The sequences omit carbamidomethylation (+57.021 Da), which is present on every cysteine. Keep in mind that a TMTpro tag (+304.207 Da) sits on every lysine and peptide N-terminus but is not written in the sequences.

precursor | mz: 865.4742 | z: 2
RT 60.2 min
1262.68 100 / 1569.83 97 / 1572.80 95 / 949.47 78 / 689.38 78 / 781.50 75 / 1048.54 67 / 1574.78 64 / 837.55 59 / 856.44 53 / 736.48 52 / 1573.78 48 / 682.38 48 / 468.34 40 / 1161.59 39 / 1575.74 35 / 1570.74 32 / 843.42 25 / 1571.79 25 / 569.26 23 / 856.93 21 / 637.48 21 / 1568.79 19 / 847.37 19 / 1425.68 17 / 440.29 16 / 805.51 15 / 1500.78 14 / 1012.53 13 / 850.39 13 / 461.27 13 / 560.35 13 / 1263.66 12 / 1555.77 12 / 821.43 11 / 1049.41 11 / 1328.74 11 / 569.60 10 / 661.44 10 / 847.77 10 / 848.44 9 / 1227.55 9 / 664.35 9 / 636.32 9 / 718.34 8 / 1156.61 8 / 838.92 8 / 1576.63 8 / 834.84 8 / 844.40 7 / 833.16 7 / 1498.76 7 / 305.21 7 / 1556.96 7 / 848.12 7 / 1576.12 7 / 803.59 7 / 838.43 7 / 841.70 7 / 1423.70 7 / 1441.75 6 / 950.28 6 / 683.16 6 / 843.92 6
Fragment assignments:
| m/z | ion |
|---|---|
| 1262.68 | y13 |
| 949.47 | y10 |
| 781.50 | b4 |
| 1048.54 | y11 |
| 856.44 | prec-H2O 2+ |
| 682.38 | b3 |
| 468.34 | b1 |
| 1161.59 | y12 |
| 569.26 | b2 |
| 440.29 | a1 |
| 805.51 | y8 |
| 1012.53 | b7 |
| 850.39 | b5-H2O |
| 1263.66 | y13 13C |
| 1555.77 | b13 |
| 1049.41 | y11 13C |
| 1328.74 | b11 |
| 661.44 | y6 |
| 1227.55 | b10 |
| 664.35 | b3-H2O |
| 718.34 | y7 |
| 1156.61 | b9 |
| 1556.96 | b13 13C |
| 1423.70 | b12-H2O |
| 1441.75 | b12 |
| 950.28 | y10 13C |
Matches:
* YTIVSGSGSATLNR (99%)
Calculated monoisotopic mass: 1728.9331 Da
Intensity explained: 44%
Backbone bonds with an ion: 12 of 13
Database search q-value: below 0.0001
Protein match: Amino acid ABC transporter substrate-binding protein (KY5_4971, A0A291QE60)
Position in protein: 337-350
Observed mass: 1728.934 Da
Stretches of unproven order: S5-G6

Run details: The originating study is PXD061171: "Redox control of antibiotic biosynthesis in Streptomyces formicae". Taxon: Streptomyces formicae. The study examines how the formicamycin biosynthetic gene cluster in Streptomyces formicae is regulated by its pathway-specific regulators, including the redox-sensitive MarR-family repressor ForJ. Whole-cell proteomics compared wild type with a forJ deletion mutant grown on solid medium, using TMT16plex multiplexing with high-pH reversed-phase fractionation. Sample details: material: whole-cell biomass; medium: SFM agar; time: 5 days growth. Protease used: trypsin. Instrument: Orbitrap Eclipse; fragmentation: CID. Fragments were measured at unit resolution, so match them within 0.5 m/z.